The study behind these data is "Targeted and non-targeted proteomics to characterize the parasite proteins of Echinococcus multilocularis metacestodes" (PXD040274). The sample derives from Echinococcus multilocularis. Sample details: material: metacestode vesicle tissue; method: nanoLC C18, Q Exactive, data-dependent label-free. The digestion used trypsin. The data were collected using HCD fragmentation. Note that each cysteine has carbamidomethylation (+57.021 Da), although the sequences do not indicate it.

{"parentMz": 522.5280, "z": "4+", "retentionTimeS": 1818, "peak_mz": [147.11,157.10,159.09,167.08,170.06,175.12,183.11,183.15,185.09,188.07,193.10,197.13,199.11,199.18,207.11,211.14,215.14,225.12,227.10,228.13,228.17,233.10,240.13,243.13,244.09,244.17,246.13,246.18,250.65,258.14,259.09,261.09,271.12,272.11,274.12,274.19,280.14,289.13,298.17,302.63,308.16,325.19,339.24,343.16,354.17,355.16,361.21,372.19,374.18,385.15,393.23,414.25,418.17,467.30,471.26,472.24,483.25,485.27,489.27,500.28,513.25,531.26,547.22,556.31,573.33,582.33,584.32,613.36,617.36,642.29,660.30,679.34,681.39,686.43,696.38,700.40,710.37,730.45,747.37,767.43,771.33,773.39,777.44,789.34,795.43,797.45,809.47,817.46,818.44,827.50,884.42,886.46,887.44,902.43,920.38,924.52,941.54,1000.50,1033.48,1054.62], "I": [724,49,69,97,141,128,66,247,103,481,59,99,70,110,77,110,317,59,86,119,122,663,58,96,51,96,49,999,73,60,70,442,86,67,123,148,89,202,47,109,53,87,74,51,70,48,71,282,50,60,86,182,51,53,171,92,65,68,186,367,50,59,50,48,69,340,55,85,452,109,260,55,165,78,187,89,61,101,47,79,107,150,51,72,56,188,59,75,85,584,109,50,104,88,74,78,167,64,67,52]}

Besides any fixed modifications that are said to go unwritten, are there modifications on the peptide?
No modification to report.

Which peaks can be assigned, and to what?
y(1) 147.11 | y(2) 246.18 | y(3) 361.21 | y(4) 489.27 | y(5) 617.36 | y(6) 730.45 | y(7) 827.50 | y(7)++ 414.25 | y(8) 941.54 | y(9) 1054.62 | y(13)++ 777.44 | b(2) 261.09 | b(3) 374.18 | b(7) 920.38 | b(8) 1033.48 | y(2)-H2O 228.17 | y(4)-H2O 471.26 | y(4)-NH3 472.24 | y(8)-NH3 924.52 | a(2) 233.10 | int(LNP) 325.19 | int(PIK) 339.24 | int(QDV) 343.16 | int(KQD) 372.19 | int(CKE) 418.17 | int(PIKQ) 467.30 | int(EICK) 531.26 | int(CKEE) 547.22 | int(PIKQD) 582.33 | int(PIKQDV) 681.39

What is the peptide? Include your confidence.
MEICKEELLNPIKQDVK - 0.99